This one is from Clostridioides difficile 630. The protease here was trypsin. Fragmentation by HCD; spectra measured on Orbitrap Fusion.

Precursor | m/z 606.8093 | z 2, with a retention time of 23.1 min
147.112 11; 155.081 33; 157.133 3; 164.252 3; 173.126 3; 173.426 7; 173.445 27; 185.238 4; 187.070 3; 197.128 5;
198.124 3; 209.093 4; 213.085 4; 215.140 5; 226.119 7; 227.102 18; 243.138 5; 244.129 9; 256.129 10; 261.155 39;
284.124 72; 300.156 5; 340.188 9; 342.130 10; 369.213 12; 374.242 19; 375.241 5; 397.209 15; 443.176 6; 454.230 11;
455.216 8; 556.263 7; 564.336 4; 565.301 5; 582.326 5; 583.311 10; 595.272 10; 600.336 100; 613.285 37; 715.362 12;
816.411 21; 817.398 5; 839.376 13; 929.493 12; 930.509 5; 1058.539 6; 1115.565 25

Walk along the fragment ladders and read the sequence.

The precursor, m/z 606.8093 with charge state 2+, has neutral mass 1211.604 Da.

y ions in order from the C-terminus, measured from water plus a proton (19.018):
y1 147.112: +128.094 = K
y2 261.155: +114.043 = N
y3 374.242: +113.087 = L/I
y5 600.336: +226.094 = a gap that fits E + P (order open)
y6 715.362: +115.026 = D
y7 816.411: +101.049 = T
y8 929.493: +113.082 = L/I
y9 1058.539: +129.046 = E
y10 1115.565: +57.026 = G
From the last y ion to the intact peptide (MH+): 97.05 = P

Starting from a proton (1.007), the b series reads from the N-terminus:
b2 155.081: +154.074 = a gap that fits G + P (order open)
b3 284.124: +129.043 = E
b4 397.209: +113.085 = L/I
b6 613.285: +216.076 = a gap that fits C + L/I, or D + T, or E + S (order open)
b8 839.376: +226.091 = a gap that fits E + P (order open)
The gap from the last b ion to the whole peptide (MH+, less water) is 355.22, which corresponds to a gap (residues unknown)

Partial sequence: PGELTD[gap 226.091]LNK. I and L are not distinguished.

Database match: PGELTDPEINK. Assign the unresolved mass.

PE accounts for the 226.091 gap (calc. 226.095).
The whole peptide comes to 1211.603 Da, against 1211.604 measured.

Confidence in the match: 0.99
Fragment matches: 147.112 is y1 | 261.155 is y2 | 374.242 is y3 | 600.336 is y5 | 715.362 is y6 | 816.411 is y7 | 929.493 is y8 | 1058.539 is y9 | 1115.565 is y10 | 155.081 is b2 | 284.124 is b3 | 397.209 is b4 | 613.285 is b6 | 839.376 is b8 | 244.129 is y2-NH3 | 582.326 is y5-H2O | 583.311 is y5-NH3 | 595.272 is b6-H2O | 256.129 is a3 | 369.213 is a4 | 187.070 is int. GE | 197.128 is int. LT-H2O | 209.093 is int. PE-H2O | 213.085 is int. DP | 215.140 is int. LT | 227.102 is int. PE | 300.156 is int. GEL | 340.188 is int. PEI | 342.130 is int. DPE | 443.176 is int. TDPE | 454.230 is int. PEIN | 455.216 is int. DPEI